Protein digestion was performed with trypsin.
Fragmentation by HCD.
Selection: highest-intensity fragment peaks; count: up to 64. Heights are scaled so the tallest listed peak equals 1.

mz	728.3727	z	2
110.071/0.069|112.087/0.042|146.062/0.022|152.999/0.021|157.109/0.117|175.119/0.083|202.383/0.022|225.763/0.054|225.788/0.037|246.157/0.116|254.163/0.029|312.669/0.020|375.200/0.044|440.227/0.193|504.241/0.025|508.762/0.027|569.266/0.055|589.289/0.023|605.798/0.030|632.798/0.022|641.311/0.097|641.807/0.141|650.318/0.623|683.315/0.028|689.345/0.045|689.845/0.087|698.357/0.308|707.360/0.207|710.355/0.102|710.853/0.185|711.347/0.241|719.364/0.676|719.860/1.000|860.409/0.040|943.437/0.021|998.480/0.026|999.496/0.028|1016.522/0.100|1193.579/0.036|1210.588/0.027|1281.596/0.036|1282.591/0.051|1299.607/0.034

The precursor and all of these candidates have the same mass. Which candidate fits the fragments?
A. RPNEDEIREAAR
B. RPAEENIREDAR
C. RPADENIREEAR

Answer C: RPADENIREEAR. Count of matched b and y ions: 9 for A, 9 for B and 16 for C.

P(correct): 0.90
Fragment annotation: 175.119 (y1); 246.157 (y2); 375.200 (y3); 504.241 (y4); 1016.522 (y8); 508.762 (y8(2+)); 1299.607 (y11); 650.318 (y11(2+)); 254.163 (b2); 440.227 (b4); 569.266 (b5); 683.315 (b6); 1210.588 (b10); 605.798 (b10(2+)); 1281.596 (b11); 641.311 (b11(2+)); 157.109 (y1-H2O); 999.496 (y8-NH3); 1282.591 (y11-NH3); 641.807 (y11-NH3(2+)); 632.798 (b11-NH3(2+)); 719.364 (precursor-H2O(2+)); 719.860 (precursor-NH3(2+)); 112.087 (immonium R-NH3)